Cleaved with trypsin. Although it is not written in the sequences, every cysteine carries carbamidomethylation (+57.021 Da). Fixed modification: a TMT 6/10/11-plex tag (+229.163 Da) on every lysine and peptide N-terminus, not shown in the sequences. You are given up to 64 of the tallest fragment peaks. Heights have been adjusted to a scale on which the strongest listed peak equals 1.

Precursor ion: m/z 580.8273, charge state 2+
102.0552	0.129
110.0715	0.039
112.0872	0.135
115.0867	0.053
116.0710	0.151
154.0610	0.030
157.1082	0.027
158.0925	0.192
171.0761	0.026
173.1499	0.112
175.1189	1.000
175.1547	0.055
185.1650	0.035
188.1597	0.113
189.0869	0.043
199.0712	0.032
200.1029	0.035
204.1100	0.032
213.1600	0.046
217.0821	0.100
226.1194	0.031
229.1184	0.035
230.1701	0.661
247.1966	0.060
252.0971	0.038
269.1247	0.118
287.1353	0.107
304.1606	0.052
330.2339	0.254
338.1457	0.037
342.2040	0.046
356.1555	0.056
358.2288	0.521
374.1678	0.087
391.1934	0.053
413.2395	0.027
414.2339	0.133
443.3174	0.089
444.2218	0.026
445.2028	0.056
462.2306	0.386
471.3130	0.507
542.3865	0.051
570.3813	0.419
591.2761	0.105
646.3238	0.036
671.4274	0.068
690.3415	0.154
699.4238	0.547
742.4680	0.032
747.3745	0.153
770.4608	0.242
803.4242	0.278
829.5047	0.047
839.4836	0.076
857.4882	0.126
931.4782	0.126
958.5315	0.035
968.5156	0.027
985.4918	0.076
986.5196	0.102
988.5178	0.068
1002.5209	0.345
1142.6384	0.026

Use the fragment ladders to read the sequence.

The precursor, m/z 580.8273 with charge state 2+, has neutral mass 1159.640 Da.

The y ladder begins at 19.018 (water plus a proton) and is read from the C-terminus:
y1 175.1189: +156.1011 = R
y2 304.1606: +129.0417 = E
y3 391.1934: +87.0328 = S
y4 462.2306: +71.0372 = A
y5 591.2761: +129.0455 = E
y6 690.3415: +99.0654 = V
y7 803.4242: +113.0827 = L/I
The last y ion falls 357.22 short of MH+, which corresponds to Q with the terminal +229.16

b ions, from the N-terminus, starting at a proton (1.007):
b1 358.2288: +357.2215 = Q with the terminal +229.16
b2 471.3130: +113.0842 = L/I
b3 570.3813: +99.0683 = V
b4 699.4238: +129.0425 = E
b5 770.4608: +71.0370 = A
b6 857.4882: +87.0274 = S
The last b ion falls 285.15 short of MH+ minus water, which corresponds to possibly E + R, or V + W (order not shown)

The matching peptide is QLVEASER; 1159.640 Da is its calculated mass. The masses do not tell L from I, so that choice is not read from the ladders.

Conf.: very high, 99%
Marked peaks: 102.0552 -> immonium E | 112.0872 -> immonium R-17 | 157.1082 -> y1-18 | 158.0925 -> y1-17 | 175.1189 -> y1 | 185.1650 -> LV-28 internal | 189.0869 -> SE-28 internal | 199.0712 -> SE-18 internal | 213.1600 -> LV internal | 217.0821 -> SE internal | 229.1184 -> VE internal | 230.1701 -> cleaved tag | 287.1353 -> y2-17 | 304.1606 -> y2 | 330.2339 -> a1 | 342.2040 -> LVE internal | 358.2288 -> b1 | 374.1678 -> y3-17 | 391.1934 -> y3 | 413.2395 -> LVEA internal | 443.3174 -> a2 | 444.2218 -> y4-18 | 445.2028 -> y4-17 | 462.2306 -> y4 | 471.3130 -> b2 | 542.3865 -> a3 | 570.3813 -> b3 | 591.2761 -> y5 | 671.4274 -> a4 | 690.3415 -> y6 | 699.4238 -> b4 | 742.4680 -> a5 | 770.4608 -> b5 | 803.4242 -> y7 | 839.4836 -> b6-18 | 857.4882 -> b6 | 968.5156 -> b7-18